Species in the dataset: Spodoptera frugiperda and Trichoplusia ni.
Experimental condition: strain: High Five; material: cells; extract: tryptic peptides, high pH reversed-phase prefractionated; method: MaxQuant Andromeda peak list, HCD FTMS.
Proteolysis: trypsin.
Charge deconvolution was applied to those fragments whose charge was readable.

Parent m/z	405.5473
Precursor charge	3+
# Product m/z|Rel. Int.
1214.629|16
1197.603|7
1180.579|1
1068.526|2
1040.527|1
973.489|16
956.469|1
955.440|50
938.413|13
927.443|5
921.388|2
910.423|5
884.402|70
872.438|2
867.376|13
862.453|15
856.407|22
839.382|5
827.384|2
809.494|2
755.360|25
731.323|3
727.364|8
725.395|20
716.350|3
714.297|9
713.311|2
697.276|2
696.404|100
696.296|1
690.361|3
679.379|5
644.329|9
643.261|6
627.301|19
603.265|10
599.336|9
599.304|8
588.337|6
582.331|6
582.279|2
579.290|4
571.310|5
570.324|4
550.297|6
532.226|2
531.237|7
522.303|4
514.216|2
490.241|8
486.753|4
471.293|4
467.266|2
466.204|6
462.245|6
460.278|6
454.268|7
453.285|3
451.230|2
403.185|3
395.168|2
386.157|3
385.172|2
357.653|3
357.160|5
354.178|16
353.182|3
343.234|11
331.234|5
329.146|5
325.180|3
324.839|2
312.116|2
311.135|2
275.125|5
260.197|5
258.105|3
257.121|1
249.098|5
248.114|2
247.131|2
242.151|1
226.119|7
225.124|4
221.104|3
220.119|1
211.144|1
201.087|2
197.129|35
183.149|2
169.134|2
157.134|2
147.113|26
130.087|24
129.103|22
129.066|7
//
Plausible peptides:
* [-17.0265]-QIQHHQEAIK (99%)
Molecular formula: C53H83N17O16
Error: -0.2 ppm
Explained intensity: 61%
Bond coverage: 8 of 9
Source protein: Regulatory protein zeste (LOC113496584, A0A7E5VTL3)
Residues: 383-392
Organism: Trichoplusia ni
Precursor neutral mass: 1213.620 Da
Peak identities: y1-18 at 129.10, y1-17 at 130.09, y1 at 147.11, a2 at 197.13, EA internal at 201.09, b2 at 225.12, IQ internal at 242.15, HH-28 internal at 247.13, y2 at 260.20, HH internal at 275.13, QEA-18 internal at 311.14, QEA internal at 329.15, y3 at 331.23, b3 at 353.18, HQE internal at 395.17, QHH internal at 403.19, y4 at 460.28, a4 at 462.25, HQEA internal at 466.20, y8-18^2 at 486.75, b4 at 490.24, HHQE internal at 532.23, y5-18 at 570.32, y5-17 at 571.31, y5 at 588.34, a5 at 599.30, b5 at 627.30, y6 at 725.40, a6 at 727.36, b6 at 755.36, a7 at 856.41, y7 at 862.45, b7-17 at 867.38, b7 at 884.40, a8 at 927.44, b8-17 at 938.41, b8 at 955.44, y8-17 at 973.49, a9 at 1040.53, b9 at 1068.53, parent at 1214.63